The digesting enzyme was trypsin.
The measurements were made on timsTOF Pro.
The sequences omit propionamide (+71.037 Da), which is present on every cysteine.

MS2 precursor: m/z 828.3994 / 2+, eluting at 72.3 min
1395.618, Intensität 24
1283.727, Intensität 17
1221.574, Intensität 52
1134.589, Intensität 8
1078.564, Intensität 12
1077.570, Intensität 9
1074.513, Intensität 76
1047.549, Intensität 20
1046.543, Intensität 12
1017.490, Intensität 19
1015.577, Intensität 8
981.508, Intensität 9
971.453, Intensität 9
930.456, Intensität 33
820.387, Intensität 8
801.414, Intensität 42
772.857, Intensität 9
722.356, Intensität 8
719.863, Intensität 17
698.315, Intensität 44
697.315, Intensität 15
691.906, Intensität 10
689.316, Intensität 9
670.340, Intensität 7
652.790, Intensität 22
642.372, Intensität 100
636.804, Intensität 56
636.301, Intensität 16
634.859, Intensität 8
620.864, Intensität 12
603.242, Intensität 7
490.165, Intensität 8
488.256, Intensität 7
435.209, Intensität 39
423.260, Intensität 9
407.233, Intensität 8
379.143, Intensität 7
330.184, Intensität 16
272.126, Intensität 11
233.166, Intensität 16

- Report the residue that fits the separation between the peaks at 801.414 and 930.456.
  It works out to 129.042, which fits glutamate (E) (residue mass 129.043).

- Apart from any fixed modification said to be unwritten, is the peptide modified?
  No modifications to list.

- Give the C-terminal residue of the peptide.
  Lysine, symbol K.

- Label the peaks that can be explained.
  423.260	y_3
801.414	y_7
930.456	y_8
1017.490	y_9
1074.513	y_10
1221.574	y_11
1395.618	y_12
698.315	y_12 2+
435.209	b_3
670.340	y_5-NH3
689.316	y_12-H2O 2+
233.166	a_2
379.143	internal CFG

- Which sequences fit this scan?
  FLCFGSEGGTYYIK
Probability correct: 0.99

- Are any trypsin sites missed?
  Zero missed sites.

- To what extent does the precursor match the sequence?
  Expected m/z 828.3923; deviation +8.5 ppm.

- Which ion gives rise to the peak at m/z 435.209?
  m/z 435.209 is b_3: the first 3 residues (FLC), charge 1+.